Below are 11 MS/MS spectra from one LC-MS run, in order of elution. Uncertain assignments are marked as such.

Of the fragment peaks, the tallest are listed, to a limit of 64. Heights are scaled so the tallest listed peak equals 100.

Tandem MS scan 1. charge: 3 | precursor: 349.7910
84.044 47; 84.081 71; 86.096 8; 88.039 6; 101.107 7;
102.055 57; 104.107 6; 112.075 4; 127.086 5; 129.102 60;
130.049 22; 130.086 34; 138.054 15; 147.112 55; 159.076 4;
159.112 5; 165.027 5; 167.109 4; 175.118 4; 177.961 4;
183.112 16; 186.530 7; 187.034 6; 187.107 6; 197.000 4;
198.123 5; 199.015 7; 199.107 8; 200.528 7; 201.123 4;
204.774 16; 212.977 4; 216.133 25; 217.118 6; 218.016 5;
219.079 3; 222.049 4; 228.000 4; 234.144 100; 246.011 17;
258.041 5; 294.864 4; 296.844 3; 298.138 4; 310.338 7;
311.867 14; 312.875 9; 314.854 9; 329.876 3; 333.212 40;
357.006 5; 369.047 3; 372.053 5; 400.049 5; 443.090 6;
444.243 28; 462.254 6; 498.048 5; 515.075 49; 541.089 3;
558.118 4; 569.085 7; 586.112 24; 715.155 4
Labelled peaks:
84.044,Imm-E-H2O
84.081,Imm-K-NH3
101.107,Imm-K
102.055,Imm-E
129.102,y1-H2O
130.086,y1-NH3
147.112,y1
159.112,internal-VS-CO
167.109,y3 2+
187.107,internal-VS
216.133,y2-H2O
217.118,y2-NH3
219.079,b2
234.144,y2
333.212,y3
444.243,y4-H2O
462.254,y4
498.048,b4-NH3
515.075,b4
558.118,a5
569.085,b5-NH3
586.112,b5
715.155,b6
Matches:
#1 AM(+15.99)QDAEVSK with an iron(III) ion in place of three protons (+52.911 Da) (unlocalised)	90%

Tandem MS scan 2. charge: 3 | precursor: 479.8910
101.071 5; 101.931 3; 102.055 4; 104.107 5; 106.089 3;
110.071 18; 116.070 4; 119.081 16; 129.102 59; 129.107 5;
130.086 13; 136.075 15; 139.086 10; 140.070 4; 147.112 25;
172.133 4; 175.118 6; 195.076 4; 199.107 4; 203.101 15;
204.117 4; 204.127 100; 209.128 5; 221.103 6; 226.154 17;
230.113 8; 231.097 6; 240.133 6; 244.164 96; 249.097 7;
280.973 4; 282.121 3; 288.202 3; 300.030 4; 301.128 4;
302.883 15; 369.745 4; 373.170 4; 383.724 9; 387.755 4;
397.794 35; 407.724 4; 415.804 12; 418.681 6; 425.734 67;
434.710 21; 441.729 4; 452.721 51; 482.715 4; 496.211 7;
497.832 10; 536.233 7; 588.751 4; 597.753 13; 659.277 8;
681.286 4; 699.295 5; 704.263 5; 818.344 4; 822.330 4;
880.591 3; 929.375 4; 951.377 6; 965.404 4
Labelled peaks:
101.071,Imm-Q
102.055,Imm-E
110.071,Imm-H
129.102,y1-H2O
130.086,y1-NH3
136.075,Imm-Y
147.112,y1
203.101,a2
226.154,y2-H2O
231.097,b2
244.164,y2
373.170,internal-EKD
496.211,b4
536.233,internal-YEKD
588.751,b9-H2O 2+
597.753,b9 2+
659.277,b5
822.330,b6
951.377,b7
Matches:
#1 TQ(+0.98)QHYYEKDPK	70%
#2 TQQ(+0.98)HYYEKDPK	30%
The site of the modification is ambiguous.

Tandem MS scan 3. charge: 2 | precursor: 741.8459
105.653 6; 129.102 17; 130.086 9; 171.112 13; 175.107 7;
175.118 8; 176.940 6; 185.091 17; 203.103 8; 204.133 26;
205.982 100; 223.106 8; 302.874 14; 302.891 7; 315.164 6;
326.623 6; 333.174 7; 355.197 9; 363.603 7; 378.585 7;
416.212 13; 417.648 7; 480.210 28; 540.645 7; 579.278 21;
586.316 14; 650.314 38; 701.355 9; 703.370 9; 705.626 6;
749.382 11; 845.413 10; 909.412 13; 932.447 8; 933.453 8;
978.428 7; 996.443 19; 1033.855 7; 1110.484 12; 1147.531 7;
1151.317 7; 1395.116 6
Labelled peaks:
129.102,y1-H2O
130.086,y1-NH3
171.112,b2
204.133,y2
315.164,y3-H2O
333.174,y3
355.197,b4-H2O
416.212,y4-CH4SO
480.210,y4
579.278,y5
586.316,y6-CH4SO
650.314,y6
749.382,y7
845.413,y8-CH4SO
909.412,y8
932.447,y9-CH4SO
933.453,y9-CH4SO isotope
978.428,y9-H2O
996.443,y9
1110.484,y10
1147.531,y11-CH4SO
Matches:
#1 LGTTNSC(+57.02)VAVM(+15.99)EGK	99%
Precursor error: -5.5 ppm | Share of listed intensity explained: 53% | Order not fixed by the main ion series: L1-G2, G13-K14

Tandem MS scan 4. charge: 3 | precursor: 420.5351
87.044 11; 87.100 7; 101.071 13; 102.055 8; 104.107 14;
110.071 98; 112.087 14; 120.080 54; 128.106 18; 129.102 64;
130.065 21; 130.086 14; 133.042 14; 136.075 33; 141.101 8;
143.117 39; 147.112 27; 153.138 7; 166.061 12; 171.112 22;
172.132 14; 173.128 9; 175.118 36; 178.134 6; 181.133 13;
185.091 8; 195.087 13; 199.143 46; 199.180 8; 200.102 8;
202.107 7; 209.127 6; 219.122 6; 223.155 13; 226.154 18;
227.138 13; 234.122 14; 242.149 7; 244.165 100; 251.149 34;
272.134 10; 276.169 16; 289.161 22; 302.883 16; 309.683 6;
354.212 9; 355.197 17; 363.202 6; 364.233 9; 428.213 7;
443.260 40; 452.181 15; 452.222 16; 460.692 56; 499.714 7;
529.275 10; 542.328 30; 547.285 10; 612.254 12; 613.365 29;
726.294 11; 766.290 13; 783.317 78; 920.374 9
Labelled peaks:
110.071,Imm-H
112.087,Imm-R-NH3
133.042,Imm-C(cam)
136.075,Imm-Y
175.118,y1
199.143,a2
209.127,b2-H2O
227.138,b2
272.134,y2-NH3
289.161,y2
364.233,internal-LLH
452.181,y7-NH3 2+
452.222,y3
460.692,y7 2+
612.254,y4
726.294,y5
766.290,y6-NH3
783.317,y6
920.374,y7
Matches:
#1 (+42.01)-ALLHGNC(+57.02)YNR	85%
Precursor error: -3.3 ppm | Share of listed intensity explained: 39% | Order not fixed by the main ion series: A1-L2

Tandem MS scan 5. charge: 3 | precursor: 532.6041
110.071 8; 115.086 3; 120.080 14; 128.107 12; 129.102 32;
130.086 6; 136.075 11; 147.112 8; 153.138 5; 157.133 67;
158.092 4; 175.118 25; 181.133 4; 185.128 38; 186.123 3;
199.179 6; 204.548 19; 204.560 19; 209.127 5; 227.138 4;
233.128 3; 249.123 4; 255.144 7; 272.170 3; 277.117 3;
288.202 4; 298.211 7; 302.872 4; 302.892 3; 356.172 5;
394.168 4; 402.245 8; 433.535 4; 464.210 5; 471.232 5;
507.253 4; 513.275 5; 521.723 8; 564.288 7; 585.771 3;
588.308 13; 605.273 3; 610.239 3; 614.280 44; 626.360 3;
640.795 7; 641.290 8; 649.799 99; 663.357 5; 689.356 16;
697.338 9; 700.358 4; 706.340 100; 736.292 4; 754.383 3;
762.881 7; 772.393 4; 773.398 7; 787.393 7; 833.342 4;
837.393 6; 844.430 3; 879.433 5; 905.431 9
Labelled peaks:
157.133,a2
158.092,y1-NH3
175.118,y1
185.128,b2
186.123,internal-GK
288.202,y2
298.211,b3
402.245,y3
433.535,y12 3+
464.210,y8 2+
471.232,y13 3+
513.275,y4-H2O
521.723,y9 2+
585.771,y10 2+
588.308,y5
605.273,y11-H2O 2+
614.280,y11 2+
640.795,y12-H2O 2+
641.290,y12-NH3 2+
649.799,y12 2+
689.356,y6
697.338,y13-H2O 2+
706.340,y13 2+
762.881,y14 2+
Matches:
#1 ALLAGKDSETGENIR with a sodium ion in place of a proton (+21.982 Da) (unlocalised)	90%

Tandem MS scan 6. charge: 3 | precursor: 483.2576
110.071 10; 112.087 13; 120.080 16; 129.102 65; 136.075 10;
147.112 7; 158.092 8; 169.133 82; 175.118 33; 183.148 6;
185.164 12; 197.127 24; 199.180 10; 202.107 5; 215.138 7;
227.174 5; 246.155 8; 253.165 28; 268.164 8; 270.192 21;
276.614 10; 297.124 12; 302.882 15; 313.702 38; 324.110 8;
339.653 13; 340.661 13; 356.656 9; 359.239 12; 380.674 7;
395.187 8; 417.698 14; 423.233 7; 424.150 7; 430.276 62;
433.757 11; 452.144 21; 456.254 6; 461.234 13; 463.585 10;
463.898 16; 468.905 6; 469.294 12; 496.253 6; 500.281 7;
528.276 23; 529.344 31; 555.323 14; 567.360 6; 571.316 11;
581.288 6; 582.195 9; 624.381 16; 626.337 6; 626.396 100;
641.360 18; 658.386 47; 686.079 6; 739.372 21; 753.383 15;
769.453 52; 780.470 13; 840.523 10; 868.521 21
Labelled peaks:
112.087,Imm-R-NH3
158.092,y1-NH3
175.118,y1
246.155,y2
253.165,b2-NH3
268.164,internal-PVA
270.192,b2
313.702,y6 2+
359.239,y3
424.150,a3
430.276,y4
452.144,b3
529.344,y5
626.396,y6
Matches:
#1 LREELKPVALAR with an iron(III) ion in place of three protons (+52.911 Da) (unlocalised)	90%

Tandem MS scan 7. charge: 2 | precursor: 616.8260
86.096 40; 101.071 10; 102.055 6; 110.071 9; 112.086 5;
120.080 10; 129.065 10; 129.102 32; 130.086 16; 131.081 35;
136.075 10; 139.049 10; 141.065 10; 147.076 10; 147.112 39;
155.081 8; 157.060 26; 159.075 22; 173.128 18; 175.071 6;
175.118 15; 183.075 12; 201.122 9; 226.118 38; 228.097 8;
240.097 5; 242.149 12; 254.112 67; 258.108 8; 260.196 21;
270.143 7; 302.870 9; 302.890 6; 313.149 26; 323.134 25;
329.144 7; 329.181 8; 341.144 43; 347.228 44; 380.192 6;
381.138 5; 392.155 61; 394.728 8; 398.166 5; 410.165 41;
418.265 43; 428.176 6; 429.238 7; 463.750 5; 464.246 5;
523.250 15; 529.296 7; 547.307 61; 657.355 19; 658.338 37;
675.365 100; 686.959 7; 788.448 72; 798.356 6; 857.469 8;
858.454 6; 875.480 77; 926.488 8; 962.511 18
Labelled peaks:
86.096,Imm-L/I
101.071,a1
129.102,y1-H2O
130.086,y1-NH3
131.081,internal-AS-CO
141.065,internal-AS-H2O
147.076,internal-SS-CO
147.112,y1
157.060,internal-SS-H2O
159.075,internal-AS
173.128,internal-SL-CO
175.071,internal-SS
183.075,b2-NH3
201.122,internal-SL
242.149,internal-LQ
254.112,b3-NH3
258.108,internal-QQ(+0.98)
260.196,y2
329.144,internal-QQ(+0.98)A
329.181,y6-H2O 2+
341.144,b4-NH3
347.228,y3
394.728,y7 2+
418.265,y4
428.176,b5-NH3
429.238,y8-H2O 2+
529.296,y5-H2O
547.307,y5
657.355,y6-H2O
658.338,y6-NH3
675.365,y6
788.448,y7
798.356,b8-NH3
857.469,y8-H2O
858.454,y8-NH3
875.480,y8
962.511,y9
Matches:
#1 QAASSLQQ(+0.98)ASLK	98%
Precursor error: -2.7 ppm | Share of listed intensity explained: 73% | Order not fixed by the main ion series: Q1-A3

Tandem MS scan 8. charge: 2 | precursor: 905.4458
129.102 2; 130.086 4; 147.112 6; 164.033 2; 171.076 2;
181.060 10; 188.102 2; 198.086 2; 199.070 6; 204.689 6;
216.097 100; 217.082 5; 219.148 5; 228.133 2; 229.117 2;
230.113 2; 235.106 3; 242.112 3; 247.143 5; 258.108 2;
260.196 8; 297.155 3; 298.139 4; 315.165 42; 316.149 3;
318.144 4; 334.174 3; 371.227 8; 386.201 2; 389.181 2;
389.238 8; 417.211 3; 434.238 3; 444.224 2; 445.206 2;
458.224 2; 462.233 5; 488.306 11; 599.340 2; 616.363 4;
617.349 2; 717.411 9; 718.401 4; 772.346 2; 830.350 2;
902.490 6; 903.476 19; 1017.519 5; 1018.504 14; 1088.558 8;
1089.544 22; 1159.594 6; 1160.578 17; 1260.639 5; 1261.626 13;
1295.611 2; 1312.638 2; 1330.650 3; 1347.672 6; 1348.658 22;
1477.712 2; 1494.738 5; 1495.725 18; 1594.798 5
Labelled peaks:
129.102,y1-H2O
130.086,y1-NH3
147.112,y1
188.102,a2
198.086,b2-H2O
199.070,b2-NH3
216.097,b2
219.148,internal-VF-CO
228.133,internal-QV
229.117,internal-VE
230.113,internal-TQ
235.106,internal-FS
247.143,internal-VF
258.108,internal-AAD
260.196,y2
297.155,b3-H2O
298.139,b3-NH3
315.165,b3
334.174,internal-VFS
371.227,y3-H2O
389.238,y3
434.238,a4
444.224,b4-H2O
445.206,b4-NH3
458.224,internal-Q(+0.98)TQV
462.233,b4
488.306,y4
599.340,y5-NH3
616.363,y5
717.411,y6
903.476,y8
1018.504,y9
1089.544,y10
1160.578,y11
1261.626,y12
1330.650,y13-H2O
1348.658,y13
1477.712,y14-H2O
1495.725,y14
1594.798,y15
Matches:
#1 SQVFSTAADGQ(+0.98)TQVEIK	85%
#2 SQVFSTAADGQTQ(+0.98)VEIK	10%
The site of the modification is ambiguous.
Precursor error: -1.2 ppm | Share of listed intensity explained: 80% | Order not fixed by the main ion series: S1-Q2, G10-Q11

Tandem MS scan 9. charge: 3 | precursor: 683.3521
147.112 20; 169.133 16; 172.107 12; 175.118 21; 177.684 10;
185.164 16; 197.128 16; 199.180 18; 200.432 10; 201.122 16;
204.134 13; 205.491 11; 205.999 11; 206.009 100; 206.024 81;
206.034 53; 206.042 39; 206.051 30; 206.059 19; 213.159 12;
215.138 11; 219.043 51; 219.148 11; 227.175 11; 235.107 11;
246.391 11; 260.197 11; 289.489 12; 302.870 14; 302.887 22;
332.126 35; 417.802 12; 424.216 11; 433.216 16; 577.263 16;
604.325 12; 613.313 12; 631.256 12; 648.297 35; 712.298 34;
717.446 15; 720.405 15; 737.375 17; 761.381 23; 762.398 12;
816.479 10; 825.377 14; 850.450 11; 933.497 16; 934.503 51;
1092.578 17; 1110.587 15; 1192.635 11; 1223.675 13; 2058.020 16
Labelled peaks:
147.112,y1
199.180,a2
227.175,b2
712.298,y6
720.405,b6
825.377,y7
850.450,b15 2+
1092.578,b10-H2O
1110.587,b10
1223.675,b11
Matches:
#1 LLVEHQGVSFLLAEM(+31.99)AMK	20%
#2 LLVEHQGVSFLLAEMAM(+31.99)K	15%
The site of the modification is ambiguous.

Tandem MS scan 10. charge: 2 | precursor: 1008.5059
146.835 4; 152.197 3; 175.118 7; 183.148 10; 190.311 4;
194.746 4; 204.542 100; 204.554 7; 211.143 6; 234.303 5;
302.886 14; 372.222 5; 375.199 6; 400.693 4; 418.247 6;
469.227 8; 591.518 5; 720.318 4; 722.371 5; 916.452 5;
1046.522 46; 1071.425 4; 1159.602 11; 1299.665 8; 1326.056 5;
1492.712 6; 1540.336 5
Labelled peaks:
175.118,y1
375.199,y3
469.227,internal-PLEE
916.452,y16 2+
1046.522,y9
1159.602,y10
1299.665,y12-CH4SO
1492.712,y13
Matches:
#1 IAPLEEGM(+15.99)LPFNLAEAQ(+0.98)R	85%
Precursor error: -3.0 ppm | Share of listed intensity explained: 33% | Order not fixed by the main ion series: I1-A2, P3-E5, E6-M8, P10-E15, A16-Q17

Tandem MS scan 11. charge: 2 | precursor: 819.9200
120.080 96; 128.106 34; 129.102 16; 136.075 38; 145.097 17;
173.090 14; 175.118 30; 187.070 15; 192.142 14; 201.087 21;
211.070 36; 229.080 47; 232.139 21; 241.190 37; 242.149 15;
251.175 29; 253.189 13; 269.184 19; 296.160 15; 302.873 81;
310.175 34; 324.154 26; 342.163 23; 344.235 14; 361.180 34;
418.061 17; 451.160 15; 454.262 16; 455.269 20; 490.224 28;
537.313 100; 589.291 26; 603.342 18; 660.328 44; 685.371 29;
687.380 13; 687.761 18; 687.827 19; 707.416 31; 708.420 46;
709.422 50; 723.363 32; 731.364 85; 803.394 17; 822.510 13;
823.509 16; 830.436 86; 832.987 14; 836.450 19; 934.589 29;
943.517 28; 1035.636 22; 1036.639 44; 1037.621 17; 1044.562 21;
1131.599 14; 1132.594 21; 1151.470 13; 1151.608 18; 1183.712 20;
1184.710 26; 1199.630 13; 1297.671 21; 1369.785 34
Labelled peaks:
120.080,Imm-F
129.102,y1-H2O
136.075,Imm-Y
201.087,a2
211.070,b2-H2O
229.080,b2
310.175,y2
324.154,b3-H2O
342.163,b3
723.363,y6
803.394,b7
836.450,y7
1132.594,y10-H2O
1297.671,y11
Matches:
#1 (+26.02)-DSIFSNLIGQLDYK	35%

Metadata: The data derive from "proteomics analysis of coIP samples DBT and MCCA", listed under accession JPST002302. Species sampled: Mus musculus. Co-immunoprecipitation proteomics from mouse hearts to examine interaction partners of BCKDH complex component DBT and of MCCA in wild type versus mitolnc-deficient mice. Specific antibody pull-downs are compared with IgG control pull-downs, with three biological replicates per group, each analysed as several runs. Experimental condition: genotype: wild type; treatment: anti-DBT antibody pull-down. Cleaved with trypsin. Acquired on Q Exactive with HCD.